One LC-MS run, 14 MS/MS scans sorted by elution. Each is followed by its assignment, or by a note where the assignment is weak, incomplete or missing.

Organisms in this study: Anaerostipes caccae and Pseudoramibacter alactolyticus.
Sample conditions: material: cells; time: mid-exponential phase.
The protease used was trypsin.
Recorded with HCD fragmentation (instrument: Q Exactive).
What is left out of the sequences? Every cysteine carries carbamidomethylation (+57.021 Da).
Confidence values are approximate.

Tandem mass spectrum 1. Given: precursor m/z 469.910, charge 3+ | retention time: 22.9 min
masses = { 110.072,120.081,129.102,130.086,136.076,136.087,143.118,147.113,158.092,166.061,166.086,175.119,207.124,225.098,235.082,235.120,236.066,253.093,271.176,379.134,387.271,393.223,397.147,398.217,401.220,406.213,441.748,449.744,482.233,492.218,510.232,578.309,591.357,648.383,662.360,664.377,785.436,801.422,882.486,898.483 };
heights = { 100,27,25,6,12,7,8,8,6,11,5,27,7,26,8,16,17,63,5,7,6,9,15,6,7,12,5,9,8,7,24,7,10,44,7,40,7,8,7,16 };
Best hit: DHSGIP(ox)HGGFVIR
Match confidence: tentative
Alternative assignments: DHSGIPH(ox)GGFVIR (speculative)
The fragments leave the site open.
Identified fragments for the leading candidate:
175.12: y1
387.27: y3
591.36: y5
648.38: y6
785.44: y7
393.22: y7^2
898.48: y8
449.74: y8^2
578.31: y11^2
253.09: b2
397.15: b4
510.23: b5
158.09: y1-NH3
271.18: y2-NH3
235.08: b2-H2O
379.13: b4-H2O
492.22: b5-H2O
225.10: a2
482.23: a5
110.07: H immonium
120.08: F immonium

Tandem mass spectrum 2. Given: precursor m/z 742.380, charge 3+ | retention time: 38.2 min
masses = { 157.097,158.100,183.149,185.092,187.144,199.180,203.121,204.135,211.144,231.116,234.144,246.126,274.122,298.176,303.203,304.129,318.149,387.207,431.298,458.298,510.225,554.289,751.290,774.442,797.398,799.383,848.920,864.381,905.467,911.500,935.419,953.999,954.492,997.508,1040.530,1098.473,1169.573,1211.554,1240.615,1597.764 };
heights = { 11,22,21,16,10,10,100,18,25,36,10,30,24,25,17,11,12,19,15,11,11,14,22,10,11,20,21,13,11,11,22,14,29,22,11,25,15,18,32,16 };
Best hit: MVSPLVDEIAEEHDEVKVGK picked at isotope +1
Match confidence: firm
Modified residues: none | Monoisotopic mass: 2223.1093 Da | Explained intensity: 64% | Stretches of unproven order: M1-V2, D7-I9, D14-V16, G19-K20
Identified fragments:
204.14: y2
303.20: y3
431.30: y4
774.44: y7
911.50: y8
1040.53: y9
1169.57: y10
1240.62: y11
1597.76: y14
799.38: y14^2
848.92: y15^2
905.47: y16^2
954.00: y17^2
997.51: y18^2
231.12: b2
318.15: b3
203.12: a2
157.10: internal-VG
183.15: internal-PL-CO
185.09: internal-SP
211.14: internal-PL
298.18: internal-SPL
954.49: y17^2 iso1

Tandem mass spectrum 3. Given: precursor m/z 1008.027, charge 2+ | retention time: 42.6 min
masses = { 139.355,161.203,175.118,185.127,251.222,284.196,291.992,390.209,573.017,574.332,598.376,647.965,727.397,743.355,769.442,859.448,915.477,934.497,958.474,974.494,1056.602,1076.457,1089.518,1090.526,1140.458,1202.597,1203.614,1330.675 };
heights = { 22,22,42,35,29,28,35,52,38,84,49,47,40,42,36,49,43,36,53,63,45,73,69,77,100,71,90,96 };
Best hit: IAVGDDLKIDDAVDAIGTGR picked at isotope +1
Match confidence: firm
Modified residues: none | Monoisotopic mass: 2013.0378 Da | Explained intensity: 48% | Stretches of unproven order: I1-A2, G4-L7, A12-D14, A15-I16, G17-G19
Identified fragments:
175.12: y1
390.21: y4
574.33: y6
859.45: y9
974.49: y10
1089.52: y11
1202.60: y12
1330.68: y13
915.48: y18^2
185.13: b2
284.20: b3
1090.53: y11 iso1

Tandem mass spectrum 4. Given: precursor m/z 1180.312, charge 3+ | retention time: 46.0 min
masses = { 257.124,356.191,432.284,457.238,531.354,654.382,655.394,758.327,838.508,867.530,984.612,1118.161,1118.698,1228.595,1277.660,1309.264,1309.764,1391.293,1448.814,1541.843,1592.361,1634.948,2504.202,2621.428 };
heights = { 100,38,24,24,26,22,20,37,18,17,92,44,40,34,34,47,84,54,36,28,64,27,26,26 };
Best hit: GAQVTDADYPLGDKRPELIVSATGVPLKDVTLAK picked at isotope +1
Match confidence: good
Modified residues: none | Monoisotopic mass: 3536.9090 Da | Explained intensity: 59% | Stretches of unproven order: G1-Q3, D6-D8, P10-D13, K14-V25, P26-D29, T31-K34
Identified fragments:
432.28: y4
531.35: y5
984.61: y9
1118.16: y21^2
1309.26: y25^2
257.12: b3
356.19: b4
457.24: b5
758.33: b8
1277.66: b25^2
654.38: internal-PLKDVT
1309.76: y25^2 iso1

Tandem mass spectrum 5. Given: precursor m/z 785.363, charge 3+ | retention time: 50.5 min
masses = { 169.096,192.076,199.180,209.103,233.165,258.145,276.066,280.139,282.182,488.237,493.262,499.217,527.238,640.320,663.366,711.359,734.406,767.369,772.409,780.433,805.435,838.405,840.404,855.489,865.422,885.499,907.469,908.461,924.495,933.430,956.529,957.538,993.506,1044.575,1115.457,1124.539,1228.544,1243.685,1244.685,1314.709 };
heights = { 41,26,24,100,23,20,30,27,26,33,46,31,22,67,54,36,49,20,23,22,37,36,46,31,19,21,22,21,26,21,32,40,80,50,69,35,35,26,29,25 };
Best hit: HFNAGIAECDLMGMAAGISTTGK picked at isotope +2
Match confidence: firm
Modified residues: only the fixed ones | Monoisotopic mass: 2351.0708 Da | Explained intensity: 46% | Stretches of unproven order: H1-G5, C9-D10, G13-M14, G17-I18, S19-K23
Identified fragments:
493.26: y5
663.37: y7
734.41: y8
805.44: y9
993.51: y11
1124.54: y12
527.24: b5
640.32: b6
711.36: b7
840.40: b8
1115.46: b10
1228.54: b11
933.43: y19-NH3^2
258.15: internal-GIS
276.07: internal-CD

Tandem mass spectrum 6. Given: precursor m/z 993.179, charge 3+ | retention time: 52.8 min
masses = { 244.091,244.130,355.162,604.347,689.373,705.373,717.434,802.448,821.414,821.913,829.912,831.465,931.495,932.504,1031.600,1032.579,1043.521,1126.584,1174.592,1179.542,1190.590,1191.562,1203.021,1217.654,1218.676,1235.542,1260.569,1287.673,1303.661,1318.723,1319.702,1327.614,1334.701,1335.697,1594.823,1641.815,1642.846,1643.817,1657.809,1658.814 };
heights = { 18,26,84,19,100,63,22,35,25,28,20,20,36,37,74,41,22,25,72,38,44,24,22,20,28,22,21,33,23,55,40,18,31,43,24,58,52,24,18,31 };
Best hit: KGGTFLLNTVW(ox)TPEQINEELPASMKR picked at isotope +2
Match confidence: tentative
Alternative assignments: KGGTFLLNTVWTPEQ(deam)INEELPASM(ox)KR picked at isotope +1 (speculative)
Identified fragments for the leading candidate:
689.37: y6
802.45: y7
931.50: y8
1174.59: y10
1287.67: y11
1641.82: y14
821.41: y14^2
604.35: b6
717.43: b7
831.47: b8
932.50: b9
1031.60: b10
1334.70: b12
1043.52: y9-NH3
244.09: internal-NE
355.16: internal-PEQ
821.91: y14^2 iso1
1335.70: b12 iso1

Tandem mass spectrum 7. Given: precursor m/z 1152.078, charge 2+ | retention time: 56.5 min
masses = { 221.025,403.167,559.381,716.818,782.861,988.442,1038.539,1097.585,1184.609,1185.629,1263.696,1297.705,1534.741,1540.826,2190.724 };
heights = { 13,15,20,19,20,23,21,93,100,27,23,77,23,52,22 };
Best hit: LDGGN(deam)GFTGSVISPYYDSLLVK
Match confidence: tentative
Identified fragments:
559.38: y5
1097.59: y9
1184.61: y10
1297.71: y11
1540.83: y14
988.44: b11-H2O

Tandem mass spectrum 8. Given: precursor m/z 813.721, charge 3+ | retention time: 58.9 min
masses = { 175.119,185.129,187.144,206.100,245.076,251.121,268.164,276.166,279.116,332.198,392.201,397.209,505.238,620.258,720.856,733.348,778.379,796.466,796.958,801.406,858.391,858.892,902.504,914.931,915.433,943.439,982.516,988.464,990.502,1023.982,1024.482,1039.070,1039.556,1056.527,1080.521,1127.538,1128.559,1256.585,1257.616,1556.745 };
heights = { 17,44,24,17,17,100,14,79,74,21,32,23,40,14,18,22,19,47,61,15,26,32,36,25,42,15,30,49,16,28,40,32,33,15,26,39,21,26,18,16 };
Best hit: MFLAFLCDALEHEKLDGGDTR picked at isotope +1
Match confidence: firm
Modified residues: only the fixed ones | Monoisotopic mass: 2437.1406 Da | Explained intensity: 64% | Stretches of unproven order: M1-F2, A9-L10, H12-K14
Identified fragments:
175.12: y1
276.17: y2
505.24: y5
620.26: y6
733.35: y7
1127.54: y10
1256.59: y11
720.86: y13^2
778.38: y14^2
858.39: y15^2
914.93: y16^2
988.46: y17^2
1023.98: y18^2
1080.52: y19^2
279.12: b2
392.20: b3
1024.48: b18^2
251.12: a2
185.13: internal-LA
332.20: internal-FLA
858.89: y15^2 iso1
915.43: y16^2 iso1

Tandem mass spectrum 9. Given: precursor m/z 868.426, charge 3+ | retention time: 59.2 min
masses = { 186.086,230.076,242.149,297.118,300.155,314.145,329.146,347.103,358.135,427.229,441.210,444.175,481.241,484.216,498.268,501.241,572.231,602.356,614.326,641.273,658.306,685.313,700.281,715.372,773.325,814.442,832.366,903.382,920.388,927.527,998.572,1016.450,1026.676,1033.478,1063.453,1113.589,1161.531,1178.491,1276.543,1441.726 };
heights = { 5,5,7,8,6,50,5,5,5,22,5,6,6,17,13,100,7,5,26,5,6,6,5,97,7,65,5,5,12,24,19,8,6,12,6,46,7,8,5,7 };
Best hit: NAQIACDFLQDNVDALVTIPNDR picked at isotope +1
Match confidence: firm
Modified residues: only the fixed ones | Monoisotopic mass: 2601.2493 Da | Explained intensity: 87% | Stretches of unproven order: N1-A2, C6-D7, D11-V13, D14-A15, P20-R23
Identified fragments:
501.24: y4
614.33: y5
715.37: y6
814.44: y7
927.53: y8
1113.59: y10
1441.73: y13
186.09: b2
314.15: b3
427.23: b4
498.27: b5
773.33: b7
920.39: b8
1033.48: b9
1161.53: b10
484.22: y4-NH3
297.12: b3-NH3
481.24: b5-NH3
641.27: b6-NH3
1016.45: b9-NH3
230.08: internal-DN
242.15: internal-QI
300.16: internal-DAL
329.15: internal-DNV
347.10: internal-ACD
358.14: internal-QDN
444.18: internal-DNVD

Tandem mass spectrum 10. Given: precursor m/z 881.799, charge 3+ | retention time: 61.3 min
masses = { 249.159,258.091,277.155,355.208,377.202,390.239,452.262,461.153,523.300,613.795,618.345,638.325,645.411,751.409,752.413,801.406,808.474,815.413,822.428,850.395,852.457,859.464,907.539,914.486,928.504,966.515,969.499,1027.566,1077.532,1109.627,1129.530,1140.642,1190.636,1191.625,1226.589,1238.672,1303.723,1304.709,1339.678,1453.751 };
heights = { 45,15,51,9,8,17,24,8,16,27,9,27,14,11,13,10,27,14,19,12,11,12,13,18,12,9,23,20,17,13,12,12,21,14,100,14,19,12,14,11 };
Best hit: YLIVTDDEKILIPCFGFIQTEK picked at isotope +1
Match confidence: firm
Modified residues: only the fixed ones | Monoisotopic mass: 2641.3713 Da | Explained intensity: 54% | Stretches of unproven order: Y1-L2, V4-K9, G16-F17, I18-Q19, T20-K22
Identified fragments:
377.20: y3
618.35: y5
822.43: y7
969.50: y8
1129.53: y9
1226.59: y10
613.80: y10^2
1339.68: y11
277.16: b2
390.24: b3
1077.53: b9
1190.64: b10
1303.72: b11
249.16: a2
258.09: internal-PC
461.15: internal-TDDE

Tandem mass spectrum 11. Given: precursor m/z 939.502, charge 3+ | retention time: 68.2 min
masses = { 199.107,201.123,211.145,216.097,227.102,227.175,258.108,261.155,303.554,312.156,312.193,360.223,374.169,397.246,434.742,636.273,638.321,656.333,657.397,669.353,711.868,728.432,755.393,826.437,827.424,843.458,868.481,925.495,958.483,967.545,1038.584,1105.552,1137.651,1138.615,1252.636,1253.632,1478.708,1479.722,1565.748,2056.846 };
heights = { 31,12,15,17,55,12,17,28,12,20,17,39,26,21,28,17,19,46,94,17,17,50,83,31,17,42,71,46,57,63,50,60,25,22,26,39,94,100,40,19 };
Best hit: VAPLTGSAEVLVLSPEFFDDAPSIVNK picked at isotope +1
Match confidence: firm
Modified residues: none | Monoisotopic mass: 2814.4691 Da | Explained intensity: 68% | Stretches of unproven order: V1-E9, P15-E16, P22-I24, N26-K27
Identified fragments:
261.16: y2
360.22: y3
657.40: y6
728.43: y7
843.46: y8
958.48: y9
1105.55: y10
1252.64: y11
1478.71: y13
1565.75: y14
826.44: b9
925.50: b10
1038.58: b11
1137.65: b12
199.11: internal-PE-CO
201.12: internal-LS
211.15: internal-PL
216.10: internal-GSA
227.10: internal-PE
312.19: internal-PLT
374.17: internal-PEF
397.25: internal-VLSP
1253.63: y11 iso1
1479.72: y13 iso1

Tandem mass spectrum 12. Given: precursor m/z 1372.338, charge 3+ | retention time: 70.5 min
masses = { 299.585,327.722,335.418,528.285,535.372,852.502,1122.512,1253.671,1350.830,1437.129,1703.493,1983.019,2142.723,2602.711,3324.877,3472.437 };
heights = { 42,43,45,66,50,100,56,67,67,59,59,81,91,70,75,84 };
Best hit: LVLTGRPDGATGDAYAQYVMDTLSRDDLNEIYAFYAK picked at isotope +2
Match confidence: tentative
Alternative assignments: LVLTGRPDGATGDAYAQYVMDTLSRDDLN(deam)EIYAFYAK picked at isotope +1 (speculative)
The extra dalton could be deamidation or an isotope peak.
Identified fragments for the leading candidate:
528.29: y4
852.50: b8
1253.67: b13

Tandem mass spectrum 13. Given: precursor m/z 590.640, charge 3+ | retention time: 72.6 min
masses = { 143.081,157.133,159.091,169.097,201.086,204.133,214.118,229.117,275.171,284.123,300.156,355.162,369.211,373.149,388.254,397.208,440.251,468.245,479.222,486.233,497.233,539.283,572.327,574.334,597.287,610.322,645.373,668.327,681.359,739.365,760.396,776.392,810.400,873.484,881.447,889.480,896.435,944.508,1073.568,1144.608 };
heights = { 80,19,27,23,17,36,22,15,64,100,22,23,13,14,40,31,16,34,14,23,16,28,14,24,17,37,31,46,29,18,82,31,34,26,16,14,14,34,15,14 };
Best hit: unknown

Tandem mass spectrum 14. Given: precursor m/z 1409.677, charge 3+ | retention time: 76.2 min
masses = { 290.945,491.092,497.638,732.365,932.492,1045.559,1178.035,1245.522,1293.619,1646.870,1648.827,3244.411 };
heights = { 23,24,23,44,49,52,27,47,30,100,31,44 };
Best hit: GGHWYN(deam)GTADAITQNIDFIDQFNPEYVLILSGDHIYK picked at isotope +1
Match confidence: speculative
Alternative assignments: GGHWYNGTADAITQNIDFIDQFN(deam)PEYVLILSGDHIYK picked at isotope +1 (speculative); GGHWYNGTADAITQN(deam)IDFIDQFNPEYVLILSGDHIYK picked at isotope +1 (speculative)
Identified fragments for the leading candidate:
732.37: y6
932.49: y8
1045.56: y9
1646.87: y14